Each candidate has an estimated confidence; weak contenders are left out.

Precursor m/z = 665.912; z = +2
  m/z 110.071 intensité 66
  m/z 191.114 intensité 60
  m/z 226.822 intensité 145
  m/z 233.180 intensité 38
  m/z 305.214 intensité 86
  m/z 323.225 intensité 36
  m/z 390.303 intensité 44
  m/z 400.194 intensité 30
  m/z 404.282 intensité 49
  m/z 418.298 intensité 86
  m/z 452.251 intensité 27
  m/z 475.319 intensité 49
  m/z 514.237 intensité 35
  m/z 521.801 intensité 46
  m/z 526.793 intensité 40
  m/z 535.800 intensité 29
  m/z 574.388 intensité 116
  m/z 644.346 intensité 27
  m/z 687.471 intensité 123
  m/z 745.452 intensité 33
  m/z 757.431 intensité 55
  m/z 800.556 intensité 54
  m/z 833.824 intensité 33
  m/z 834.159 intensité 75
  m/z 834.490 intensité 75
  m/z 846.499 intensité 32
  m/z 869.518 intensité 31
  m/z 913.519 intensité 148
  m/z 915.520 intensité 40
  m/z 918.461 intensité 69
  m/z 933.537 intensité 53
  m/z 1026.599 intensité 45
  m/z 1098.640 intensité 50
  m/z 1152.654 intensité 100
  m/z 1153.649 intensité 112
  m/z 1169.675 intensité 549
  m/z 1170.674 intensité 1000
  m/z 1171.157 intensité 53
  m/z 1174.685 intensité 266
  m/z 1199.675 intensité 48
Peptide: (+304.21)-LGVLLNNQR [0.99]
PTMs: a TMTpro tag on the N-terminus | Molecular formula: C52[13C]7H104N16[15N]2O16 | Calculated mass: 1329.8053 Da | Matched intensity: 21% | Backbone bonds with an ion: 5 of 8 | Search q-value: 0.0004 | Neutral mass: 1329.809 Da
Ions assigned:
mz,ion
305.214,cleaved tag
390.303,a(1)
400.194,y(3)-NH3
418.298,b(1)
475.319,b(2)
514.237,y(4)-NH3
574.388,b(3)
644.346,y(5)
687.471,b(4)
757.431,y(6)
800.556,b(5)
913.519,y(8)

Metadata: The protease here was trypsin. The spectra were recorded on Orbitrap Fusion Lumos.